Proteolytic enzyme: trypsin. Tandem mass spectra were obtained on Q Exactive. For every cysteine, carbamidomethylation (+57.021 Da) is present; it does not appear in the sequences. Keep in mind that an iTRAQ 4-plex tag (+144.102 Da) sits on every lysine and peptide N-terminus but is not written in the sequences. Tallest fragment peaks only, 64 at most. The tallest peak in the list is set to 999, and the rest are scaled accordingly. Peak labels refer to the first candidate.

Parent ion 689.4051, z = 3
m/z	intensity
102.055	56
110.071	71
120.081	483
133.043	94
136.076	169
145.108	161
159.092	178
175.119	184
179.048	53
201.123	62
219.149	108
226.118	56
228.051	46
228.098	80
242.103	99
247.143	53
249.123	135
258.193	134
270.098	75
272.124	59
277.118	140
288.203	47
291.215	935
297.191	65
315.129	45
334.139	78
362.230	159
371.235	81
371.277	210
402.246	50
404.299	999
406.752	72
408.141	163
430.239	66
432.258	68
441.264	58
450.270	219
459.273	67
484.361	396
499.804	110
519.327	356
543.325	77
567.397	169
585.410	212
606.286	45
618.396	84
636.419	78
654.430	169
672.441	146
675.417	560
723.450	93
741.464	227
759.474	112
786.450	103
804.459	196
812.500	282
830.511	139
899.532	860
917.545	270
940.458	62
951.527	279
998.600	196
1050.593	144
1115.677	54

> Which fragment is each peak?
291.215 [y1], 404.299 [y2], 519.327 [y3], 618.396 [y4], 675.417 [y5], 804.459 [y6], 951.527 [y7], 1050.593 [y8], 258.193 [b1], 371.277 [b2], 484.361 [b3], 585.410 [b4], 672.441 [b5], 759.474 [b6], 830.511 [b7], 917.545 [b8], 1115.677 [b10], 786.450 [y6-H2O], 567.397 [b4-H2O], 654.430 [b5-H2O], 741.464 [b6-H2O], 812.500 [b7-H2O], 899.532 [b8-H2O], 998.600 [b9-H2O], 219.149 [internal VF-CO], 247.143 [internal VF], 249.123 [internal FE-CO], 272.124 [internal GVD], 277.118 [internal FE], 334.139 [internal FEG], 102.055 [immonium E], 120.081 [immonium F], 145.108 [whole tag]

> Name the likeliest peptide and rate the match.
{"LILTSSASVVFEGVDIK": "99%"}